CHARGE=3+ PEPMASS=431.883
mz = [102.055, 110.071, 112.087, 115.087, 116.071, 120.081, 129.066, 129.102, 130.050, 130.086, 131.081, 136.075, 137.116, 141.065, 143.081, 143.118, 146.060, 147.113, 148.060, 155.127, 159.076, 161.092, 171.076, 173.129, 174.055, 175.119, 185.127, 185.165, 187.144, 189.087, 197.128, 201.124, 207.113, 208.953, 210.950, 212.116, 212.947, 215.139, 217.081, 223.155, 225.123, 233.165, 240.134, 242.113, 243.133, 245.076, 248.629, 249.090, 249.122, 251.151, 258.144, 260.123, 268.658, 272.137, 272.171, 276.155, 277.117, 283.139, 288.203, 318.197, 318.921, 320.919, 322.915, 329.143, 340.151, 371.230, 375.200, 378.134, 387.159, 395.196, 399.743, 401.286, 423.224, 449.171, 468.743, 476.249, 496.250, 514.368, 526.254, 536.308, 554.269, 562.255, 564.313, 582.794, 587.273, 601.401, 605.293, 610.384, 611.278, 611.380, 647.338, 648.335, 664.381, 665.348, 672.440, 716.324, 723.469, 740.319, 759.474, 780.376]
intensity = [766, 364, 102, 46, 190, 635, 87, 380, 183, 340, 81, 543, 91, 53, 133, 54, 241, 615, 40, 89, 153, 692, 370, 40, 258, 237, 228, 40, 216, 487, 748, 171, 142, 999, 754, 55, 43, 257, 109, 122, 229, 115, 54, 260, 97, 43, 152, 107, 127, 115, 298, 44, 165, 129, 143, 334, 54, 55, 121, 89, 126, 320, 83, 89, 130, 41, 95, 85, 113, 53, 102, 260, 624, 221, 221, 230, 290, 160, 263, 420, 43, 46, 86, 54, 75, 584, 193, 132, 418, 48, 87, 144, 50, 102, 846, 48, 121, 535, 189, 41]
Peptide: ELDRN(deam)ELFEK
Est. probability: 99%
Elemental formula: C56H88N14O21 | Share of listed intensity explained: 36% | Backbone bonds with an ion: 9 of 9 | Source protein: Dynamin-like GTPase OPA1, mitochondrial (OPA1, O60313) | Precursor neutral mass: 1292.627 Da | Residues whose order the peaks leave open: none
Fragment annotation: y(1) at 147.113 | y(2) at 276.155 | y(3) at 423.224 | y(3)(2+) at 212.116 | y(4) at 536.308 | y(4)(2+) at 268.658 | y(5) at 665.348 | y(6) at 780.376 | y(7)(2+) at 468.743 | y(8)(2+) at 526.254 | y(9)(2+) at 582.794 | b(2) at 243.133 | y(1)-H2O at 129.102 | y(1)-NH3 at 130.086 | y(2)-H2O at 258.144 | y(5)-H2O at 647.338 | b(2)-H2O at 225.123 | b(3)-H2O at 340.151 | b(4)-H2O at 496.250 | b(4)-H2O(2+) at 248.629 | b(4)-NH3(2+) at 249.122 | b(5)-H2O at 611.278 | b(6)-H2O at 740.319 | a(1) at 102.055 | a(2) at 215.139 | int. DRN(deam) at 387.159 | immonium R-NH3 at 112.087 | immonium F at 120.081

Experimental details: Origin (species): Homo sapiens. Recorded for this sample: material: FFPE prostate tissue; method: super-SILAC spike-in, SAX fractionation, Q Exactive. Proteolysis was carried out with trypsin. The experiment used HCD for fragmentation.